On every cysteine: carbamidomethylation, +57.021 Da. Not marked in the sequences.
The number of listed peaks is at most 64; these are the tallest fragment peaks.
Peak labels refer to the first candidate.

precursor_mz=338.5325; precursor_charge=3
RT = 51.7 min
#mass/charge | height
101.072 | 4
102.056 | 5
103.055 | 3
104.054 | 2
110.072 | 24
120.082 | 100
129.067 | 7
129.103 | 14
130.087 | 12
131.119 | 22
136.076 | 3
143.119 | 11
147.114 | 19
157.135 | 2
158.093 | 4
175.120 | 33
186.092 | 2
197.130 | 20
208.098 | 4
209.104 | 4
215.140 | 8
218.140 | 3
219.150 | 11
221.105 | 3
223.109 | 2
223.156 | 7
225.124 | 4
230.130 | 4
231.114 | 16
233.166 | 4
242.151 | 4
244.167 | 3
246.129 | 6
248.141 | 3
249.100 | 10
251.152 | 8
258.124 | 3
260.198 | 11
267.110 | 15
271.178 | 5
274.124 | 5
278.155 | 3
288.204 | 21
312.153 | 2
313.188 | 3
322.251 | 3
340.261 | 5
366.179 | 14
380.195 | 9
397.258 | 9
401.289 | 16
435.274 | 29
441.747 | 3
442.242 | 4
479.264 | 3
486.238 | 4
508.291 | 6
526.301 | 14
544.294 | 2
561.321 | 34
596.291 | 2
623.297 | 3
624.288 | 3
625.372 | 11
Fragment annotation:
147.114: y1+
260.198: y2+
397.258: y3+
526.301: y4+
625.372: y5+
313.188: y5++
242.151: b2+
129.103: y1-H2O+
130.087: y1-NH3+
508.291: y4-H2O+
441.747: y7-H2O++
442.242: y7-NH3++
225.124: b2-NH3+
366.179: int VEH
380.195: int EHI
479.264: int VEHI
101.072: immonium Q
102.056: immonium E
110.072: immonium H
120.082: immonium F
Suggested sequence: LQFVEHIK (0.99)
Formula: C48H76N12O12; Calculated monoisotopic mass: 1012.5706 Da; Mass error: +5.0 ppm; Backbone bonds with an ion: 6 of 7; Observed mass: 1012.576 Da

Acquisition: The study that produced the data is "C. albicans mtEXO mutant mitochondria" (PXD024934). Species: Candida albicans. Sample conditions: material: isolated mitochondria; extract: FASP trypsin digest. Peptides were generated by digestion with trypsin. The peptide ions were fragmented by HCD; the mass spectrometer was LTQ Orbitrap Elite.